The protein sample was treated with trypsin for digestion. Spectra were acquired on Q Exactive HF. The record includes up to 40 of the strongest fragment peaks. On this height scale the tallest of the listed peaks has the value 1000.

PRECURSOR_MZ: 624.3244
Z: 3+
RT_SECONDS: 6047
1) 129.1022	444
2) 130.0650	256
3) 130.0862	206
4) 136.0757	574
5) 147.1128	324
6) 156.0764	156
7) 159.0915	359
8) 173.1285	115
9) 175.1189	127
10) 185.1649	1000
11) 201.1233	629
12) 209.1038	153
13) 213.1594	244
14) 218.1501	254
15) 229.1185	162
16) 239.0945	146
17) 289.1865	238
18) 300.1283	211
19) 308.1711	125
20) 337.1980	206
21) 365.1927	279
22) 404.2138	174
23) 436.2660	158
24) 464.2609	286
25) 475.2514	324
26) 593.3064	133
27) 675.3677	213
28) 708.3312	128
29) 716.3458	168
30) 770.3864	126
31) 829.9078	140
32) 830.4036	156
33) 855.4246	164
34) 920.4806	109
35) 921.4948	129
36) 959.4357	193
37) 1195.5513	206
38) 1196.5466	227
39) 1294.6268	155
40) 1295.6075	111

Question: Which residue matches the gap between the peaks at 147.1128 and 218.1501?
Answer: The gap comes to 71.0373. The residue that fits is alanine (A), residue mass 71.0371.

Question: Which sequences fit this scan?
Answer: IVGVAHVEDFESIADAAK [99%]

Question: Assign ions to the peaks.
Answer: 185.1649 is a2, 201.1233 is y2-NH3, 129.1022 is y1-H2O, 147.1128 is y1, 475.2514 is y5, 365.1927 is internal GVAH, 218.1501 is y2, 213.1594 is b2, 289.1865 is y3, 1196.5466 is y11 isotope, 675.3677 is y7, 1195.5513 is y11, 130.0862 is y1-NH3, 404.2138 is y4, 716.3458 is y13 2+, 229.1185 is internal VE, 830.4036 is y16 2+ isotope, 1294.6268 is y12, 209.1038 is internal AH, 829.9078 is y16 2+, 308.1711 is internal VAH, 920.4806 is b9

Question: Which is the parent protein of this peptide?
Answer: S-methyl-5-thioribose kinase (LOC100807564, I1NFY2), residues 365 to 382 (not unique: other genes encoding it, 1).

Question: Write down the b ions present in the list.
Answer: b2 and b9.

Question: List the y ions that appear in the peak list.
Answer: y1, y2, y3, y4, y5, y7, y11, y12, y13 and y16.

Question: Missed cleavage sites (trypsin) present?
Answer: None.